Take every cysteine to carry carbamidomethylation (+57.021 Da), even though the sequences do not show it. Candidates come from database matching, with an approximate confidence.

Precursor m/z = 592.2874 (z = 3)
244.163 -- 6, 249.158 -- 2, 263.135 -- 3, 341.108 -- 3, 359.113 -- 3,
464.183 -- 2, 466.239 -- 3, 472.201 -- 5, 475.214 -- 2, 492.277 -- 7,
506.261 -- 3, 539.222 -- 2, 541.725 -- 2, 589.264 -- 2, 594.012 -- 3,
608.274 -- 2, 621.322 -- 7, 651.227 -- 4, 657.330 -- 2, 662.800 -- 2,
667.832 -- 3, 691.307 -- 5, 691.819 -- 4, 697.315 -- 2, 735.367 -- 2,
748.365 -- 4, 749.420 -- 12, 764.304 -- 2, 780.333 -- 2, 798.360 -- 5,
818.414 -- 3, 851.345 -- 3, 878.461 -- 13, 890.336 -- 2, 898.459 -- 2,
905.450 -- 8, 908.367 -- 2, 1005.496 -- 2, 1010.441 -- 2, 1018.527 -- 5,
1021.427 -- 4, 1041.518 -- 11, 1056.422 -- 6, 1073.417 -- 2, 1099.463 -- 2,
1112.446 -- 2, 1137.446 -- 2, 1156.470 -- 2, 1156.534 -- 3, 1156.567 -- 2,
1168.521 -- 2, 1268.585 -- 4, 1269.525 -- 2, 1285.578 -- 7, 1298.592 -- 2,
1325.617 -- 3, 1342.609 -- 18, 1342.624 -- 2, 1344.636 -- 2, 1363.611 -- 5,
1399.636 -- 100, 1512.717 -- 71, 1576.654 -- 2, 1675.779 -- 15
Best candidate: VYIGGEDYEKEFTPK
Assignment confidence: high
Elemental formula: C82H119N17O27
Mass error: -3.2 ppm
Intensity explained: 71%
Bond coverage: 12 of 14
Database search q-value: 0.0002
Species: Mus musculus
Residues whose order the peaks leave open: F12-T13, P14-K15
Peak assignments: 244.163 y(2), 263.135 b(2), 475.214 internal EFTP, 492.277 y(4), 506.261 internal KEFT, 621.322 y(5), 662.800 y(11)-H2O(2+), 691.307 y(12)-H2O(2+), 691.819 y(12)-NH3(2+), 749.420 y(6), 878.461 y(7), 1041.518 y(8), 1156.567 y(9), 1268.585 y(10)-NH3, 1285.578 y(10), 1342.609 y(11), 1399.636 y(12), 1512.717 y(13), 1675.779 y(14)

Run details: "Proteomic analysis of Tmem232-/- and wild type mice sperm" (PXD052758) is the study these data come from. Sample origin: Mus musculus. The sample: material: sperm from caudal epididymis; time: 8 weeks old; multiplexed genotypes: Tmem232 knockout and wild type. The proteins were cleaved with trypsin. The data come from timsTOF Pro. The software merged each recognised isotope cluster into one peak at charge 1.